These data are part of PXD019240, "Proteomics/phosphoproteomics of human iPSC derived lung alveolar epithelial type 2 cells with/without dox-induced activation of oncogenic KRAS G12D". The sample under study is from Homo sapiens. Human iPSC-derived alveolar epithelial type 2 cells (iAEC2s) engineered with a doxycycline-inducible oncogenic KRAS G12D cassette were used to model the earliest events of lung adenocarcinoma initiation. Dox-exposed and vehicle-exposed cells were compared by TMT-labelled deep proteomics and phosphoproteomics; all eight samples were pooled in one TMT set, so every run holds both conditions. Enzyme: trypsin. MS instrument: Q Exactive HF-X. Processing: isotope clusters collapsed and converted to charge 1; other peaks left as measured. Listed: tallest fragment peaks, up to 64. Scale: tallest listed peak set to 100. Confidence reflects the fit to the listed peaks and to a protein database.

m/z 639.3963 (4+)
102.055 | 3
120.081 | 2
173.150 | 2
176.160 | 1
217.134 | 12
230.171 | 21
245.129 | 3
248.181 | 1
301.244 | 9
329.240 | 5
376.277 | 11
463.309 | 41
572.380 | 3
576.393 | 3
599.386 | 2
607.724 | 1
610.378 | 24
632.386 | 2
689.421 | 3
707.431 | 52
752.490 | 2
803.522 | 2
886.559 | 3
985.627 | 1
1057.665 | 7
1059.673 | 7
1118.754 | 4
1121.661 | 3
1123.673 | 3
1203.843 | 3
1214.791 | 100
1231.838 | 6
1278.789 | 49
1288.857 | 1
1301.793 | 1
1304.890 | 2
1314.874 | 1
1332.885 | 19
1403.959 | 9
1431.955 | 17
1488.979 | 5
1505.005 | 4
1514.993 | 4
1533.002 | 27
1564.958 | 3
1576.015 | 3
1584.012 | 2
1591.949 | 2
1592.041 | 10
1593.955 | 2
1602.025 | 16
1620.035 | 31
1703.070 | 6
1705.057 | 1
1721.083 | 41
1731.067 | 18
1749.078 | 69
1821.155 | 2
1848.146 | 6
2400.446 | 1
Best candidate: (tmt)-SK(tmt)SK(tmt)ITVTSEVPFSK(tmt)
Estimated confidence: 0.99
PTMs: a TMT 6/10/11-plex tag on the N-terminus, a TMT 6/10/11-plex tag on K2, a TMT 6/10/11-plex tag on K4 and a TMT 6/10/11-plex tag on K15
Chemical formula: C105[13C]16H204N22[15N]4O32
Theoretical neutral mass: 2553.5553 Da
Error: +0.3 ppm
Share of listed intensity explained: 66%
Source protein: Large ribosomal subunit protein eL22 (RPL22, P35268)
Location: 66-80
Protein's organism: Homo sapiens
Measured neutral mass: 2553.556 Da
Order not fixed by the main ion series: S1-K4
Explained peaks:
102.055 | 3 = imm. E
120.081 | 2 = imm. F
173.150 | 2 = ?
176.160 | 1 = ?
217.134 | 12 = internal PF-CO
230.171 | 21 = cleaved tag
245.129 | 3 = internal PF
248.181 | 1 = ?
301.244 | 9 = ?
329.240 | 5 = ?
376.277 | 11 = y1
463.309 | 41 = y2
572.380 | 3 = ?
576.393 | 3 = ?
599.386 | 2 = ?
607.724 | 1 = ?
610.378 | 24 = y3
632.386 | 2 = ?
689.421 | 3 = y4-H2O
707.431 | 52 = y4
752.490 | 2 = ?
803.522 | 2 = ?
886.559 | 3 = ?
985.627 | 1 = ?
1057.665 | 7 = ?
1059.673 | 7 = ?
1118.754 | 4 = b4
1121.661 | 3 = ?
1123.673 | 3 = ?
1203.843 | 3 = a5
1214.791 | 100 = ?
1231.838 | 6 = b5
1278.789 | 49 = ?
1288.857 | 1 = ?
1301.793 | 1 = ?
1304.890 | 2 = a6
1314.874 | 1 = b6-H2O
1332.885 | 19 = b6
1403.959 | 9 = a7
1431.955 | 17 = b7
1488.979 | 5 = ?
1505.005 | 4 = a8
1514.993 | 4 = b8-H2O
1533.002 | 27 = b8
1564.958 | 3 = ?
1576.015 | 3 = ?
1584.012 | 2 = ?
1591.949 | 2 = ?
1592.041 | 10 = a9
1593.955 | 2 = ?
1602.025 | 16 = b9-H2O
1620.035 | 31 = b9
1703.070 | 6 = ?
1705.057 | 1 = ?
1721.083 | 41 = a10
1731.067 | 18 = b10-H2O
1749.078 | 69 = b10
1821.155 | 2 = ?
1848.146 | 6 = b11
2400.446 | 1 = ?